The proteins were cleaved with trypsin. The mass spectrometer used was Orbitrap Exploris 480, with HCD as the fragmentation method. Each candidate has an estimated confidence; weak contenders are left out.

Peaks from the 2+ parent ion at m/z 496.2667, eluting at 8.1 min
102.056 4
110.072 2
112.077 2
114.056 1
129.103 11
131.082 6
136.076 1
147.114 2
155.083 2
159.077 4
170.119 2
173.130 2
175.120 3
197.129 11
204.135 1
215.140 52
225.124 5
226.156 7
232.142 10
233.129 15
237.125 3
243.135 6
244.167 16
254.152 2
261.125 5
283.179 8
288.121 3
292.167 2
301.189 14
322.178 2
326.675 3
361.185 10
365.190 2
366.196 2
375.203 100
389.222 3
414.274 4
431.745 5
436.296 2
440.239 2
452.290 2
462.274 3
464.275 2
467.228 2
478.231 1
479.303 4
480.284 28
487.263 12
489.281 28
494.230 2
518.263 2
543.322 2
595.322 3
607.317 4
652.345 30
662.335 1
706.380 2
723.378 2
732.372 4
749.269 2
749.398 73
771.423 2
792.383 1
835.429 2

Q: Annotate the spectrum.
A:
175.12,y1
232.14,y2
361.19,y3
489.28,y4
652.35,y5
326.68,y5^2+
749.40,y6
375.20,y6^2+
431.75,y7^2+
243.14,b2
732.37,y6-NH3
366.20,y6-H2O^2+
225.12,b2-H2O
322.18,b3-H2O
102.06,a1
215.14,a2
487.26,parent-H2O^2+
233.13,internal PY-CO
261.13,internal PY
292.17,internal YK
389.22,internal PYK
478.23,internal YKEG
518.26,internal PYKE
136.08,Imm-Y

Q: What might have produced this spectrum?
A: ELPYKEGR
Confidence in the match: confident, 99%
Could also be: none close